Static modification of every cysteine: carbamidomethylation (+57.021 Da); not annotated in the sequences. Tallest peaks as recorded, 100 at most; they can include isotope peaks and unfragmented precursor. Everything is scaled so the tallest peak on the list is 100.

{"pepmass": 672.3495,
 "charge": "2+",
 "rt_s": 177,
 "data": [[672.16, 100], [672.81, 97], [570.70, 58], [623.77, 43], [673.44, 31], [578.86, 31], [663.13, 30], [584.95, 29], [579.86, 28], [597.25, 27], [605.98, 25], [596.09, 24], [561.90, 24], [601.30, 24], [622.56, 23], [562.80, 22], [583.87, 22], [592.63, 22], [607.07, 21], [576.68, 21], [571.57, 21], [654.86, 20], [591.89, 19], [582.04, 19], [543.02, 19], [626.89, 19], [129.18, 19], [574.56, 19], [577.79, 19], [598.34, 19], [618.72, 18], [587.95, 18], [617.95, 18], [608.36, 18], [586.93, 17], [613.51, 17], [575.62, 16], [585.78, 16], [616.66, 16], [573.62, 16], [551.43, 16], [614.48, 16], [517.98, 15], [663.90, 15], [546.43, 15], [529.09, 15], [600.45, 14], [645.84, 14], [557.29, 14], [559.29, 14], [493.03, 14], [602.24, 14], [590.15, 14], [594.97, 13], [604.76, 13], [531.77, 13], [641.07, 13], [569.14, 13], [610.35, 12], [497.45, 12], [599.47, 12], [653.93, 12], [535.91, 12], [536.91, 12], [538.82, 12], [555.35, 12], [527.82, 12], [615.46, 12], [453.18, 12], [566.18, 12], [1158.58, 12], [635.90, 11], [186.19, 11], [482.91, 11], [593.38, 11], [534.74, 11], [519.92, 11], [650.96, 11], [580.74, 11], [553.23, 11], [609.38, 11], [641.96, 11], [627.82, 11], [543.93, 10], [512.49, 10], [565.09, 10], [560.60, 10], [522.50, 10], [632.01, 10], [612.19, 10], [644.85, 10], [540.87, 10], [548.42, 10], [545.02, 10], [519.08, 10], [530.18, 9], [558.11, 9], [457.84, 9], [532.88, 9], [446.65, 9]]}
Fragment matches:
- 1158.58: y11
- 186.19: b2 +GK
- 129.18: y1-H2O
- 559.29: b6-NH3
Plausible peptides:
1. GKSDTSSNHAVLK | 0.95
PTMs: none
Calculated monoisotopic mass: 1342.6841 Da
Error: +0.3 ppm
Share of listed intensity explained: 3%
Neutral mass: 1342.684 Da

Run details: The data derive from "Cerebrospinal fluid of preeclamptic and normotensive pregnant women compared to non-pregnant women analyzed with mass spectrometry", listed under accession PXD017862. Sample origin: Homo sapiens. The sample: material: cerebrospinal fluid; clinical group: non-pregnant. Cleavage enzyme: trypsin. MS instrument: Orbitrap Fusion Lumos | fragmentation: HCD. Fragment masses are of low resolution, good to about 0.5 m/z.